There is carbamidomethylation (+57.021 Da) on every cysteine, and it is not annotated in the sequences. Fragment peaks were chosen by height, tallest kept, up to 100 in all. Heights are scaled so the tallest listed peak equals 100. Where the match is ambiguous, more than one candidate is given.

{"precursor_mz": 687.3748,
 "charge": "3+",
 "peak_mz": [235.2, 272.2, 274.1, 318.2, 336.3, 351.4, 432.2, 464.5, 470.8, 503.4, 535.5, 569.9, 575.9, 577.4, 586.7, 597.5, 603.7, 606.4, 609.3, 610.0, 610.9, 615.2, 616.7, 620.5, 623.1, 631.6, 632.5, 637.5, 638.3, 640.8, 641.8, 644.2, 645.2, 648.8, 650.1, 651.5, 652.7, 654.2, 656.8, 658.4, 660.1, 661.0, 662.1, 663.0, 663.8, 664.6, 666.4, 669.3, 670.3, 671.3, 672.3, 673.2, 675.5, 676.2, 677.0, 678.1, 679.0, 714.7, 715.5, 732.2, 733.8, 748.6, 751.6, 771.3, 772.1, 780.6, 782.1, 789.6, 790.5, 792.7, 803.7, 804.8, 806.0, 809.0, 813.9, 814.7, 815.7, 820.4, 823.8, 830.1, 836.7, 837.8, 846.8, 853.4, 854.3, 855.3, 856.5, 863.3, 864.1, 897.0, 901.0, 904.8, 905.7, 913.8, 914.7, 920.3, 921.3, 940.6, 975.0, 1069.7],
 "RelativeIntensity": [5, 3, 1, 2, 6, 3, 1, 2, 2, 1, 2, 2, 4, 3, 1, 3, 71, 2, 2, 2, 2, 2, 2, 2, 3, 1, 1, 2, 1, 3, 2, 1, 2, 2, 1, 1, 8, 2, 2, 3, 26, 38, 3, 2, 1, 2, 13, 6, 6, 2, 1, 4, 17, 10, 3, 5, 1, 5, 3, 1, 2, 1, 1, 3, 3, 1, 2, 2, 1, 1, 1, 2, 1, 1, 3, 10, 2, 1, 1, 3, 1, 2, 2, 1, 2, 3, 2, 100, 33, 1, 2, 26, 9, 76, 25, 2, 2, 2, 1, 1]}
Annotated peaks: 235.2 b2 | 318.2 b3-H2O | 336.3 b3 | 577.4 y5 | 714.7 y13++ | 814.7 y15++ | 863.3 y16++ | 904.8 y17-H2O++ or y17-NH3++ | 913.8 y17++
Top candidate: SM[Oxidation]TPSLTSAVEHLLLIFGK
Confidence: almost certain, 99%
Molecular formula: C93H154N22O28S; Theoretical neutral mass: 2059.1024 Da; Protein: Uncharacterized protein (CGI_10023732, K1QTX2); Protein positions: 78-96; Species: Magallana gigas; Neutral mass: 2059.103 Da; Order not fixed by the main ion series: S1-M2, S5-L6, T7-L14, L15-K19

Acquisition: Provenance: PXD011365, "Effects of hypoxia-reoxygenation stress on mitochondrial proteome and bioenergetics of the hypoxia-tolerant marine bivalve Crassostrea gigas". Organism of origin: Magallana gigas. The sample: material: gill mitochondria; extract: phosphoprotein-enriched mitochondrial proteins. Digestion of the proteins employed trypsin. Fragment m/z values are accurate only to about 0.5.